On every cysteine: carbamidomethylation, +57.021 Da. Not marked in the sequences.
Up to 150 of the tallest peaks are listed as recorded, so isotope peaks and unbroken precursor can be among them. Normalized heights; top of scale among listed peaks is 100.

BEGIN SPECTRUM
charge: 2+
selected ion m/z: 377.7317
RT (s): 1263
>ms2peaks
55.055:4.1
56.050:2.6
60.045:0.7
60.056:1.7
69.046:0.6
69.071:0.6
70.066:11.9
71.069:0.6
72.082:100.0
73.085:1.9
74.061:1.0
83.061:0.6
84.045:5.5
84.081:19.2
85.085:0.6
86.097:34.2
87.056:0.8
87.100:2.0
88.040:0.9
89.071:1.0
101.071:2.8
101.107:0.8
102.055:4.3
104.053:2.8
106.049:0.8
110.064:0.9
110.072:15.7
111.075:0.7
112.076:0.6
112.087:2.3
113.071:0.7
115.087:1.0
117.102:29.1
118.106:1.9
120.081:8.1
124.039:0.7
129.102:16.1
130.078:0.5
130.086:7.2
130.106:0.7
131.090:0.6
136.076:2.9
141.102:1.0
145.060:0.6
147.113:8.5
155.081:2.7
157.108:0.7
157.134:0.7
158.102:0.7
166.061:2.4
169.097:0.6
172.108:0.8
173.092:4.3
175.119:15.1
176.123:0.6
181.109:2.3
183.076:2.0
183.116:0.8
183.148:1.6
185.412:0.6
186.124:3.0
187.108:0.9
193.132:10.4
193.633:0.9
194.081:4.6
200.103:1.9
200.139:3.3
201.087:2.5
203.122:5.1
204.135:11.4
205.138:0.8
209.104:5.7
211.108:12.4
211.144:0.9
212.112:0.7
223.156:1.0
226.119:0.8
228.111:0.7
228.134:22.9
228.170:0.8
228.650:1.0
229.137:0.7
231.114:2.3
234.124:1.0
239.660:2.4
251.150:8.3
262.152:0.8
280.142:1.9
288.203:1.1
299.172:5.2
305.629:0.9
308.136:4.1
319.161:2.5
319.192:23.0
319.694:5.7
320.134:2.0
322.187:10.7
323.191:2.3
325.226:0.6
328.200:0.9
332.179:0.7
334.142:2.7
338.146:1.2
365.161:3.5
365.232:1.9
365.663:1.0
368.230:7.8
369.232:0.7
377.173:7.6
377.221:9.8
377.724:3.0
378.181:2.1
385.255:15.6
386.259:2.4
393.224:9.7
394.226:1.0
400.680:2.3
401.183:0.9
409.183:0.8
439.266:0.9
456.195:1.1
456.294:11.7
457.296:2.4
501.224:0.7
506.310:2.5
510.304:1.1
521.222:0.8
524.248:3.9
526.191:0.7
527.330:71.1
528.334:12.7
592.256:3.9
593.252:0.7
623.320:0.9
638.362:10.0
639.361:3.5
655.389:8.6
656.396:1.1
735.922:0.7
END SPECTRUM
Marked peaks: 175.119 y1, 288.203 y2, 385.255 y3, 456.294 y4, 228.650 y4²⁺, 527.330 y5, 655.389 y6, 328.200 y6²⁺, 228.134 b2, 299.172 b3, 157.108 y1-H2O, 368.230 y3-NH3, 439.266 y4-NH3, 510.304 y5-NH3, 638.362 y6-NH3, 211.108 b2-NH3, 200.139 a2, 141.102 internal AP-CO, 169.097 internal AP, 172.108 internal QA-CO, 183.148 internal PI-CO, 200.103 internal QA, 211.144 internal PI, 70.066 Imm-P, 72.082 Imm-V, 84.045 Imm-Q-NH3, 86.097 Imm-L/I, 101.071 Imm-Q, 112.087 Imm-R-NH3, 71.069 Imm-P M+1, 73.085 Imm-V M+1, 87.100 Imm-L/I M+1, 176.123 y1 M+1, 212.112 b2-NH3 M+1, 229.137 b2 M+1, 369.232 y3-NH3 M+1, 386.259 y3 M+1, 457.296 y4 M+1, 528.334 y5 M+1, 639.361 y6-NH3 M+1, 656.396 y6 M+1
Putative peptide: VQAAPIR (0.99)
PTMs: none
Error: -1.2 ppm
Backbone bonds with an ion: 6 of 6
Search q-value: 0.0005
Neutral mass: 753.449 Da
Order not shown by the fragments: none

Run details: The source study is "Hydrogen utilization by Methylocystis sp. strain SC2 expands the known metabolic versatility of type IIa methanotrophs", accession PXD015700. The sample originates from Methylocystis hydrogenophila. Conditions of this sample: strain: SC2; material: cells. The proteins were cleaved with trypsin. Acquired on Q Exactive.